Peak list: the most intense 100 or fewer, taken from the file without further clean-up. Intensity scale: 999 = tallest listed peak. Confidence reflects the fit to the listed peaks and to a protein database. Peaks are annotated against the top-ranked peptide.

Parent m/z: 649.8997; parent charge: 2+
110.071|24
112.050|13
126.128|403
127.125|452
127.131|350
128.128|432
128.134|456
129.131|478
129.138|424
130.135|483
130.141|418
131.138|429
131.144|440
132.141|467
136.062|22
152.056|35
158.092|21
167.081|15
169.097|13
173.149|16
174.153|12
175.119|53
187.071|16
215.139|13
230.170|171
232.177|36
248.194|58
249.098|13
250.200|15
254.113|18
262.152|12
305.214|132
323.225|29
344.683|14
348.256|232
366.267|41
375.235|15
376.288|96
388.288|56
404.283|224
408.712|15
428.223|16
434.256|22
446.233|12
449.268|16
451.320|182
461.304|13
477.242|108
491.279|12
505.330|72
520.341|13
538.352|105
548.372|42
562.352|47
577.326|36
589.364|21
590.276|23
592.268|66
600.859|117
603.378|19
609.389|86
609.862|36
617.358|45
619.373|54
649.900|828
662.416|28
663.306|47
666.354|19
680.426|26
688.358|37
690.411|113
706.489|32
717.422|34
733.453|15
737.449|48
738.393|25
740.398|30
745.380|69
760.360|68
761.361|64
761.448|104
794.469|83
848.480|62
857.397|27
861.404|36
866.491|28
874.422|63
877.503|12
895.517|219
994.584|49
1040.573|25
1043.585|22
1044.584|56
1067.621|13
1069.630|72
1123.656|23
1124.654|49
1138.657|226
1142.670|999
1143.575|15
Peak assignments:
| m/z | ion |
|---|---|
| 451.320 | y1 |
| 538.352 | y2 |
| 609.389 | y3 |
| 680.426 | y4 |
| 737.449 | y5 |
| 794.469 | y6 |
| 895.517 | y7 |
| 404.283 | b1 |
| 505.330 | b2 |
| 562.352 | b3 |
| 619.373 | b4 |
| 690.411 | b5 |
| 761.448 | b6 |
| 848.480 | b7 |
| 520.341 | y2-H2O |
| 662.416 | y4-H2O |
| 877.503 | y7-H2O |
| 376.288 | a1 |
| 733.453 | a6 |
| 649.900 | p^2 |
| 305.214 | whole tag |
| 126.128 | tag reporter |
| 127.125 | tag reporter |
| 127.131 | tag reporter |
| 128.128 | tag reporter |
| 128.134 | tag reporter |
| 129.131 | tag reporter |
| 129.138 | tag reporter |
| 130.135 | tag reporter |
| 130.141 | tag reporter |
| 131.138 | tag reporter |
| 131.144 | tag reporter |
| 132.141 | tag reporter |
Candidate peptides:
1) (tmtpro)-VTGGAASK(tmtpro), almost certain
Source protein: Large ribosomal subunit protein uL29 (Rpl35, Q6ZWV7)

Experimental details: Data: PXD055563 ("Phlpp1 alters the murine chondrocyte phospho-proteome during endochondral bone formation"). The sample is from Mus musculus. Conditions of this sample: material: chondrocytes; extract: phosphopeptide enriched (Fe-NTA); fraction: 10. Digest: trypsin. Instrument used: Orbitrap Fusion Lumos.